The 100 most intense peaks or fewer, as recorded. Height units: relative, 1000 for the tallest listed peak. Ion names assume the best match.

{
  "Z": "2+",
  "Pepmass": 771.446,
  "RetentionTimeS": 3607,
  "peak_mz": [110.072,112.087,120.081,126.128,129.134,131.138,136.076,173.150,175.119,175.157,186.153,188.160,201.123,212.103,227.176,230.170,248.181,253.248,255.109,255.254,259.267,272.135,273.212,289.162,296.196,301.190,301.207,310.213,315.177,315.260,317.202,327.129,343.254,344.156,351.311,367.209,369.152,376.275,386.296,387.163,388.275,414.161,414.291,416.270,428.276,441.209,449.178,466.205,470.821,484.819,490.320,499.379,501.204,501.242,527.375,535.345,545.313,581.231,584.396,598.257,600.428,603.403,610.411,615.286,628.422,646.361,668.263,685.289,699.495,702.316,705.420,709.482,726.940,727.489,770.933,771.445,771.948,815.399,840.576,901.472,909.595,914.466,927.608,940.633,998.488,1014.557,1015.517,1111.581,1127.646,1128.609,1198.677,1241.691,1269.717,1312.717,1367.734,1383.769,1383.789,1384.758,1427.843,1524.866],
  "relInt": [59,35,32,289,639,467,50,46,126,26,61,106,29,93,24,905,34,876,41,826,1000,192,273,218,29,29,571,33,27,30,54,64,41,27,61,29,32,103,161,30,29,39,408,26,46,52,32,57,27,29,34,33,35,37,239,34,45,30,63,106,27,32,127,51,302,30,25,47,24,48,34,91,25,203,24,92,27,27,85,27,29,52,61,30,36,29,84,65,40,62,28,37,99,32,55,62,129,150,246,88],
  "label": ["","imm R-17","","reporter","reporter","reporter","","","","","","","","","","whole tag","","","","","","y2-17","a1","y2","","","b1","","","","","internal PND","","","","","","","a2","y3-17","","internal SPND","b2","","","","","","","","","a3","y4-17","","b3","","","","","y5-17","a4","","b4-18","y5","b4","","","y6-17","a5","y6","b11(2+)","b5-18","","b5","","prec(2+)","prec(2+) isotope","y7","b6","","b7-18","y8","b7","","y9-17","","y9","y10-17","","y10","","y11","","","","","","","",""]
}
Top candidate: [TMT6plex]-AILTVLSPNDRN
Match confidence: 0.99
Monoisotopic mass: 1540.8776 Da
Bonds covered: 9 of 11
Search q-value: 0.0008
Termini: one end was not made by the enzyme
Order not fixed by the main ion series: P8-D10

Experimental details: Taxon: Lathyrus oleraceus subsp. oleraceus. Conditions of this sample: material: seed protein isolate. Protease: trypsin. Source instrument: Q Exactive.